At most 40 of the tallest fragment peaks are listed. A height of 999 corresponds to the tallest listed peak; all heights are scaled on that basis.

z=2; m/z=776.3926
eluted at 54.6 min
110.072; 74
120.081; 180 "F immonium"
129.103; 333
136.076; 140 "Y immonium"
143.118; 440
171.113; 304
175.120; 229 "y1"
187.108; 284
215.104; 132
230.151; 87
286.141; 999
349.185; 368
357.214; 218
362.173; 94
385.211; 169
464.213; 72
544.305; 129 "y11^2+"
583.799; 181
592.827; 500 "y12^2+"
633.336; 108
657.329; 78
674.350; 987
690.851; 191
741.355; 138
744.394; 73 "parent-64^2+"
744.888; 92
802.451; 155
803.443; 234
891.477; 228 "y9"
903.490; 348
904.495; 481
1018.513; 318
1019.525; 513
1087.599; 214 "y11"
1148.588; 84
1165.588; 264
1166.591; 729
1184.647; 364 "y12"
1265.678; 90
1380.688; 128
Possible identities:
1. YGM[Oxidation]PPVGGFGLGIDR - 90%
Modifications: oxidation on M3
Elemental formula: C70H106N18O20S
Mass error: +10.0 ppm
Matched intensity: 19%
Bonds covered: 4 of 14
Protein: Lysine--tRNA ligase, mitochondrial (MSK1, P32048)
Protein positions: 536-550
Taxon: Saccharomyces cerevisiae

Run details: In terms of species, the sample is from Saccharomyces cerevisiae. Sample conditions: material: mitochondria; genotype: fmp40 deletion; method: Orbitrap Exploris 480, DDA positive mode. The peptides come from proteins digested with trypsin. The technique used to fragment the peptides was HCD.